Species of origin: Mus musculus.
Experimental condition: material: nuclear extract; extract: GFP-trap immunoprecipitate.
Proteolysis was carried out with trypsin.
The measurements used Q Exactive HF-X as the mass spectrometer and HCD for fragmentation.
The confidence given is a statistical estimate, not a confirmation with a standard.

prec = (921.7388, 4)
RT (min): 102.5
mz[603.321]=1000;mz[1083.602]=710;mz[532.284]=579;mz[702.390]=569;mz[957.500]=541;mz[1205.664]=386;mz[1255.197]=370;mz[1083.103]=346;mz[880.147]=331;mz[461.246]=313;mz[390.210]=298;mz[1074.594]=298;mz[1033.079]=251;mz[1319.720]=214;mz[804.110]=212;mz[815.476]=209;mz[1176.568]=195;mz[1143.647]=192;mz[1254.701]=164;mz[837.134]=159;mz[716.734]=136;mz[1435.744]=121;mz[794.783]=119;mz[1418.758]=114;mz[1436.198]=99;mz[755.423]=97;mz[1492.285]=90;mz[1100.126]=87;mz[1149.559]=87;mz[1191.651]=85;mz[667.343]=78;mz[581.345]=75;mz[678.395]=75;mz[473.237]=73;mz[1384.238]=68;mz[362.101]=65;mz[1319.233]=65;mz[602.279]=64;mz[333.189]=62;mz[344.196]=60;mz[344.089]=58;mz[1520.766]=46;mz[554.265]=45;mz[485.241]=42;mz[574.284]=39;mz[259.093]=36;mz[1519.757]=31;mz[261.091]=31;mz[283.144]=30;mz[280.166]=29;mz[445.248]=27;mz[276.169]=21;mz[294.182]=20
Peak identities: 259.093 [internal EE] | 276.169 [y2] | 333.189 [y3] | 344.089 [internal EEC-H2O] | 344.196 [internal PFV] | 362.101 [internal EEC] | 390.210 [y4] | 445.248 [internal IMVT] | 461.246 [y5] | 473.237 [internal PFVE] | 532.284 [y6] | 602.279 [internal PFVEE] | 603.321 [y7] | 702.390 [y8] | 815.476 [y9] | 1074.594 [b19-NH3^2] | 1083.103 [b19^2] | 1083.602 [b19^2 13C] | 1176.568 [y12] | 1254.701 [b22^2] | 1255.197 [b22^2 13C] | 1519.757 [y15] | 1520.766 [y15 13C]
Leading candidate: VSAIDFRDIMVTIRPHVLTPFVEECLVAAAGGTR (0.90)
Modified residues: none; Formula: C164H267N45O47S2; Theoretical neutral mass: 3682.9327 Da; Error: -1.8 ppm; Share of listed intensity explained: 59%; Bond coverage: 10 of 33; Organism: Mus musculus; Precursor neutral mass: 3682.926 Da